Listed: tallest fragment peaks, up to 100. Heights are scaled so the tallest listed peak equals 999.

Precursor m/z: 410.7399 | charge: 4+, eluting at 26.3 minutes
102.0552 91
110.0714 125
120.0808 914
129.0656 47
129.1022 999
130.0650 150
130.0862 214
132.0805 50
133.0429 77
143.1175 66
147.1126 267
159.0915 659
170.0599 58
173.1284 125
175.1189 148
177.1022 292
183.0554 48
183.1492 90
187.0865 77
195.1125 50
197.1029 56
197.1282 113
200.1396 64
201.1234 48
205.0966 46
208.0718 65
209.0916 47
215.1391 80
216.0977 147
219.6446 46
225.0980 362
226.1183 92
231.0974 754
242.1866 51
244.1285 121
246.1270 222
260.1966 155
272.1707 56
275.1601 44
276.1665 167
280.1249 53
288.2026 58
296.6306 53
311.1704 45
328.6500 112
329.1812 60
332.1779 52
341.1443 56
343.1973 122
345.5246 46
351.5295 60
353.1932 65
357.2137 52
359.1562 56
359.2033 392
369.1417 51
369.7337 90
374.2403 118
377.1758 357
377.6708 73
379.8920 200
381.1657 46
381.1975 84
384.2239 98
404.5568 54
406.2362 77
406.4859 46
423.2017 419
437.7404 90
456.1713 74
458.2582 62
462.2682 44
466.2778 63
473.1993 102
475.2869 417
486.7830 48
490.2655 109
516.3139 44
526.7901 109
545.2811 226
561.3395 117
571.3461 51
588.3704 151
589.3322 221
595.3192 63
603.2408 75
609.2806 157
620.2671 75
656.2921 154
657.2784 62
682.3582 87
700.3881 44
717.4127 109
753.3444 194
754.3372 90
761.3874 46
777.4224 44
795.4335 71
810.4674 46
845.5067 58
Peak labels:
y1: 147.1126
y2: 260.1966
y3: 374.2403
y4: 475.2869
y5: 588.3704
y6: 717.4127
y7: 845.5067
b2: 225.0980
b3: 353.1932
b3++: 177.1022
b4: 466.2778
b5: 595.3192
b7: 795.4335
b8++: 462.2682
b9++: 526.7901
b9+++: 351.5295
y1-H2O: 129.1022
y1-NH3: 130.0862
y2-H2O: 242.1866
y3-NH3: 357.2137
y4-NH3: 458.2582
y5-NH3: 571.3461
y6-NH3: 700.3881
b7-H2O: 777.4224
a2: 197.1029
parent-H2O++++: 406.2362
parent-NH3++++: 406.4859
internal ITN-H2O: 311.1704
internal ITN: 329.1812
Imm-E: 102.0552
Imm-H: 110.0714
Call: SHKLESIKEITNLK, almost certain, 99%
Modified residues: none; Precursor mass error: +0.0 ppm; Backbone bonds with an ion: 11 of 13; From protein: Early endosome antigen 1 (EEA1, Q15075); Protein positions: 1149-1162; Species: Homo sapiens; Observed mass: 1638.930 Da; Stretches of unproven order: S1-H2, S6-I7

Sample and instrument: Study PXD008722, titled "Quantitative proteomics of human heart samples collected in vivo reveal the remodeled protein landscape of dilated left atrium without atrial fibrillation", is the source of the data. The sample analysed here came from Homo sapiens. enzyme=trypsin. Mass spectrometer Q Exactive, fragmentation HCD.